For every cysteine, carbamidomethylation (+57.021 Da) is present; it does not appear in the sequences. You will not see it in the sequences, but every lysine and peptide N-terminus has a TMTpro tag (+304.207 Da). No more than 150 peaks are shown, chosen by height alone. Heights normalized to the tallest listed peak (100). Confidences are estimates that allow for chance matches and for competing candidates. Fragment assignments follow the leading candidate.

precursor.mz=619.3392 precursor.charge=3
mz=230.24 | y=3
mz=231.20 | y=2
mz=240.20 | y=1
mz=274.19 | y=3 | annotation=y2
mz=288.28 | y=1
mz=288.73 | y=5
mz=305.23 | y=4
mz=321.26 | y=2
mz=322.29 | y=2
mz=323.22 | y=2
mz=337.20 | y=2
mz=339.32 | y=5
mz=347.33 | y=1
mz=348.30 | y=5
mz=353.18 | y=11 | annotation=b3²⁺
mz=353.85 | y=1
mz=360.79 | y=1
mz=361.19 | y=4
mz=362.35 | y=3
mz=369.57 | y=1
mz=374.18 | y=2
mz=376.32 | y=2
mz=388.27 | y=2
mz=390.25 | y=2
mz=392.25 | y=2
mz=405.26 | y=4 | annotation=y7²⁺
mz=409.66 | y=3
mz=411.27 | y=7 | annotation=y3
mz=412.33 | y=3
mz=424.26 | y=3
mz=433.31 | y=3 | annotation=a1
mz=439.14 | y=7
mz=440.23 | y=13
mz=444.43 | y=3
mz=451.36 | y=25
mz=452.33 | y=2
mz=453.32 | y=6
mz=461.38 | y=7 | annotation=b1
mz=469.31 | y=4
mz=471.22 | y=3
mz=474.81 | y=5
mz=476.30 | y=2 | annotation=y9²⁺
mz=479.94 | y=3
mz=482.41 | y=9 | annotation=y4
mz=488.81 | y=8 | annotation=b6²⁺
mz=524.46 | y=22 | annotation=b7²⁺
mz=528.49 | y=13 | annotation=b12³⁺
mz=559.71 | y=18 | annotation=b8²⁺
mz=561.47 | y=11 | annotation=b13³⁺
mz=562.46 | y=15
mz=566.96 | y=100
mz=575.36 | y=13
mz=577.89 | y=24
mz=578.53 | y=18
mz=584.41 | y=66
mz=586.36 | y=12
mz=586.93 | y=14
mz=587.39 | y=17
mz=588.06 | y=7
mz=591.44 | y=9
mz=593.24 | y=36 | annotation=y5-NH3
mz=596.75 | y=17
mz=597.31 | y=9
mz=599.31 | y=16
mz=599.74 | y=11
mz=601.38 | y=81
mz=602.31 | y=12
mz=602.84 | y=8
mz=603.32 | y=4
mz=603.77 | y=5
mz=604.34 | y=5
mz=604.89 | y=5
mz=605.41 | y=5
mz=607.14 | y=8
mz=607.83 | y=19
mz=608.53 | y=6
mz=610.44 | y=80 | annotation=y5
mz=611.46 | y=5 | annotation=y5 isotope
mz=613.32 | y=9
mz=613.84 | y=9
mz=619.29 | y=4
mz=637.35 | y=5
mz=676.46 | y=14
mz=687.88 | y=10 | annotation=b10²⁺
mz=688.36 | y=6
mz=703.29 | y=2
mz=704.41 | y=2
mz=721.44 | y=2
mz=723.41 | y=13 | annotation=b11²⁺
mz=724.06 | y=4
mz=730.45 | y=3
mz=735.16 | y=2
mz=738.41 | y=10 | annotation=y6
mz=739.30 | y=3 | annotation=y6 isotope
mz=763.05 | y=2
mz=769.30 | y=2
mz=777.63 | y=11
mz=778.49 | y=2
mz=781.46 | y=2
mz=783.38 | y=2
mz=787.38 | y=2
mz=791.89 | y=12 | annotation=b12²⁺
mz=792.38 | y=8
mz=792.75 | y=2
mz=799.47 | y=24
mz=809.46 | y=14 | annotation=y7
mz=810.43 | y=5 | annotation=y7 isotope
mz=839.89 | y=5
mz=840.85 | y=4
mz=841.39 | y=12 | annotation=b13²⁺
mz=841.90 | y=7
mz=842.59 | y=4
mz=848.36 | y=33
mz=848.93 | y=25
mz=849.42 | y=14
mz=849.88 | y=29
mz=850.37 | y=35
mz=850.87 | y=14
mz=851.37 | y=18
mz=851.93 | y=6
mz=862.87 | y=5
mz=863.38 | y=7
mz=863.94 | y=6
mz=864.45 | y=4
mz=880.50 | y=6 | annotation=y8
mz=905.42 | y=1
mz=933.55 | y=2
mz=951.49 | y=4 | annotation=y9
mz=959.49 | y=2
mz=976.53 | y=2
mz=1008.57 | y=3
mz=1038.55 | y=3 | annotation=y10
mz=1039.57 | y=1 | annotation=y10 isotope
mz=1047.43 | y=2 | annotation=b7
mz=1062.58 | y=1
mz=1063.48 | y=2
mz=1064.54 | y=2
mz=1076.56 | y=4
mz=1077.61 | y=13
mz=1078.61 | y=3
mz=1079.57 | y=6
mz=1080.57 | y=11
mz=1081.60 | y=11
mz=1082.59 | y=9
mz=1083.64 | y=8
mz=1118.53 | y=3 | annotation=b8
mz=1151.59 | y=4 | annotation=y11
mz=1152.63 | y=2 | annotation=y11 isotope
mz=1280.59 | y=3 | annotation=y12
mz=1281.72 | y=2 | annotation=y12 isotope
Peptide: RDELSAAAQQAHVR
P(correct): 99%
PTMs: only the fixed ones; Molecular formula: C71[13C]7H131N25[15N]2O25; Calculated mass: 1854.9985 Da; Error: -1.5 ppm; Cleavages seen: 13 of 13; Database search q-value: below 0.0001; Protein: Signal transduction histidine-protein kinase/phosphatase MprB (KY5_5427, A0A291QG71); Taxon: Streptomyces formicae; Measured neutral mass: 1854.996 Da; Residues whose order the peaks leave open: none

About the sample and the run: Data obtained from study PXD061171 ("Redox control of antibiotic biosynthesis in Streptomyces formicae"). The sample material stems from Streptomyces formicae. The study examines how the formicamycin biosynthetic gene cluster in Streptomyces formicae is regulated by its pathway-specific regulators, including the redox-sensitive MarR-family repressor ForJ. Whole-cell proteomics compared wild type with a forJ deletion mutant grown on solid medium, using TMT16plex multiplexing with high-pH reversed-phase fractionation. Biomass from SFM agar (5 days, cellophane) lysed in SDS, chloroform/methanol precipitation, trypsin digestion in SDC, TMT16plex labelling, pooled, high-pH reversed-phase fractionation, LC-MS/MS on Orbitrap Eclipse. Conditions of this sample: material: whole-cell biomass; medium: SFM agar; time: 5 days growth. The sample was digested using trypsin. Acquired on Orbitrap Eclipse with CID. Fragment masses are of low resolution, good to about 0.5 m/z.